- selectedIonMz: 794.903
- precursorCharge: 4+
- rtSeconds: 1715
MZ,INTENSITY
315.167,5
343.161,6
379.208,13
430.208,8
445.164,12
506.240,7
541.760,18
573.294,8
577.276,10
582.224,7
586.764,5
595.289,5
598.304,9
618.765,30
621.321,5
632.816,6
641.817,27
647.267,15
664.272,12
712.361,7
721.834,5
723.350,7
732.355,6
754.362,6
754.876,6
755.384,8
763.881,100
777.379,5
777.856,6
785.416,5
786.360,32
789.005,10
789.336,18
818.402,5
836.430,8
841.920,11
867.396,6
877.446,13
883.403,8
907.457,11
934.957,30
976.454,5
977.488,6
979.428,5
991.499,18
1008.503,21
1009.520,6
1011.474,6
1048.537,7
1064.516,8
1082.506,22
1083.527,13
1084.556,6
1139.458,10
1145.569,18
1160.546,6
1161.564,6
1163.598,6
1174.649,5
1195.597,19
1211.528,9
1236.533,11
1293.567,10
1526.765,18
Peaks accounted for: {"343.161": "internal ENV", "506.240": "b(9)++", "541.760": "b(10)++", "598.304": "b(11)++", "712.361": "b(13)++", "754.362": "b(7)", "754.876": "y(13)-H2O++", "755.384": "y(13)-H2O++ iso1", "763.881": "y(13)++", "841.920": "y(15)++", "877.446": "y(16)++", "883.403": "b(8)", "934.957": "y(17)++", "976.454": "y(8)", "991.499": "y(18)++", "1011.474": "b(9)", "1064.516": "b(10)-H2O", "1082.506": "b(10)", "1195.597": "b(11)", "1526.765": "y(13)"}
Possible peptides:
1) KPAENVDEQALIDAGVPPDKIGTFTMYEK (90%)
Elemental formula: C141H222N34O47S
Monoisotopic mass: 3175.5747 Da
Cleavages seen: 10 of 28
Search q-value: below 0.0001
Taxon: Myxococcus xanthus
Neutral mass: 3175.583 Da
Residues the ladder does not order: K1-D7, G15-V16, P17-I21, G22-K29

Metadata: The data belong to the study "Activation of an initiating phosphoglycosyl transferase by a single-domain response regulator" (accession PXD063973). The analysed material came from Myxococcus xanthus DK 1622. Experimental condition: strain: DK1622 background; material: cells. Digested with trypsin. MS instrument: Orbitrap Exploris 480 | fragmentation: HCD.